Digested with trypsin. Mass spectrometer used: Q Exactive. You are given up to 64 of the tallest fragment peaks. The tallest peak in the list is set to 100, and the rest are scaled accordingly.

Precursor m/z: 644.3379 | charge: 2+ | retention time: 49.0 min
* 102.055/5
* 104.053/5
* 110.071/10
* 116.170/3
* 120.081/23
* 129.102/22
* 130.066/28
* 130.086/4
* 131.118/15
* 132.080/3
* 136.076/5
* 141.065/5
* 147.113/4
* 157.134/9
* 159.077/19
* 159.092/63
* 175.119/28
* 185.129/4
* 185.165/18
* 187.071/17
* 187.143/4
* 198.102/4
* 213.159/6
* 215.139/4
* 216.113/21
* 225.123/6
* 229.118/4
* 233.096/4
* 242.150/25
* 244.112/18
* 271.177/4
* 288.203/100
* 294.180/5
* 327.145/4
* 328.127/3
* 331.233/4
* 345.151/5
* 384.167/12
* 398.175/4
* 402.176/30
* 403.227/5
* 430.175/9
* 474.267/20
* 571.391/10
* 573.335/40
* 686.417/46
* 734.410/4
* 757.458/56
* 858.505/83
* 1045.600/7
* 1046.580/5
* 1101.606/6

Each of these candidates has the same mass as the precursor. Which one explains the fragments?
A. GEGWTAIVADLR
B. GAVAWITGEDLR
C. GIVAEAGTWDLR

A = GEGWTAIVADLR. Looking at matched b and y ions, we get 11 for A, 3 for B and 3 for C.

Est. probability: 0.99
Peak assignments:
102.055,E immonium
157.134,int AI-CO
159.077,a2
159.092,W immonium
175.119,y1
185.129,int AI
185.165,int IV-CO
187.071,b2
213.159,int IV
229.118,int DL
271.177,y2-NH3
288.203,y2
402.176,a4
403.227,y3
430.175,b4
474.267,y4
573.335,y5
686.417,y6
757.458,y7
858.505,y8
1101.606,y10